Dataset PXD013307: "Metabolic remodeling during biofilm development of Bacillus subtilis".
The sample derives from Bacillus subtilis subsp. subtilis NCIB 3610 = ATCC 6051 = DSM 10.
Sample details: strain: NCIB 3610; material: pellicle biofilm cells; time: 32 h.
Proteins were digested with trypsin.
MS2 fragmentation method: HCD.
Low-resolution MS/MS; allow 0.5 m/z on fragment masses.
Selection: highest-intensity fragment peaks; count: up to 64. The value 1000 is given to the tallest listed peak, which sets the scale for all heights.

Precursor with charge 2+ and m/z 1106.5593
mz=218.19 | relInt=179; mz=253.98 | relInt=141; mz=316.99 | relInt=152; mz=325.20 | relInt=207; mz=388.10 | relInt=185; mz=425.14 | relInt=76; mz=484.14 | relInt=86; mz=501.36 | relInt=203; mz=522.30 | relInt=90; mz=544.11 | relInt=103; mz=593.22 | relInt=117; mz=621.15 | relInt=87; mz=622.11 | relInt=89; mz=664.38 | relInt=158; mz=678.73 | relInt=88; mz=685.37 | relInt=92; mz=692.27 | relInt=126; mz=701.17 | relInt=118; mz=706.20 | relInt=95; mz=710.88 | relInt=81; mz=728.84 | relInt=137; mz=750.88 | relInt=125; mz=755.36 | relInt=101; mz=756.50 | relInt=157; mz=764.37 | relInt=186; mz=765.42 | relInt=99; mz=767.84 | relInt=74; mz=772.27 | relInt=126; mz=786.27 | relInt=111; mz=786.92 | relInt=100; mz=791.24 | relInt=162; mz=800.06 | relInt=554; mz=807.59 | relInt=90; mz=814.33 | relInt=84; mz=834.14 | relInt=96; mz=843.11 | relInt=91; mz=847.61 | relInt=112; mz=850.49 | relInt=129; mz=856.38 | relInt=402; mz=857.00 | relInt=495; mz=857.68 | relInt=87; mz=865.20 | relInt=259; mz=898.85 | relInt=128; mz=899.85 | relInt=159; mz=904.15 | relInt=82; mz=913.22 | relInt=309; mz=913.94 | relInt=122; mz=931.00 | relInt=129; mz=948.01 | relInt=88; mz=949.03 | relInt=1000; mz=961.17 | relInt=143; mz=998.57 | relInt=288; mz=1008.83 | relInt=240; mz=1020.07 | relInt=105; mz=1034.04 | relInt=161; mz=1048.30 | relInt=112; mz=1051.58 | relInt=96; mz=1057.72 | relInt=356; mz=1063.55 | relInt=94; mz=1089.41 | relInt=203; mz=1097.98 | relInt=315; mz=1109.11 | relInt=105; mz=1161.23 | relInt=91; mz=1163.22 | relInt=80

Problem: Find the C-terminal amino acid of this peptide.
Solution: Residue: lysine (K).

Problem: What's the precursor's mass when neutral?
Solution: The expression (m/z − 1.00728) × 2 evaluates to 2211.104 Da.

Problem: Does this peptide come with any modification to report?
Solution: Yes (carbamidomethylation on C8).

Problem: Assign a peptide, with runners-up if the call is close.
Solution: VPGVMHAC(+57.02)GHDGHTAALLAVAK - 99%

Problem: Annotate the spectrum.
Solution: 218.19 -> y2; 253.98 -> b3; 316.99 -> y3; 325.20 -> a4; 388.10 -> y4; 484.14 -> b5; 501.36 -> y5; 593.22 -> a6; 621.15 -> b6; 664.38 -> a7; 685.37 -> y7; 692.27 -> b7; 756.50 -> y8; 800.06 -> b16++; 856.38 -> b17++; 857.68 -> y9; 913.22 -> b18++; 1051.58 -> y11; 1097.98 -> precursor-H2O++; 1161.23 -> b11

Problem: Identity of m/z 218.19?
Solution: You are looking at y2 at m/z 218.19, which corresponds to the last 2 residues (AK), charge 1+.

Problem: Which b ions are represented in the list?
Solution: b3, b5, b6, b7, b11, b16, b17 and b18.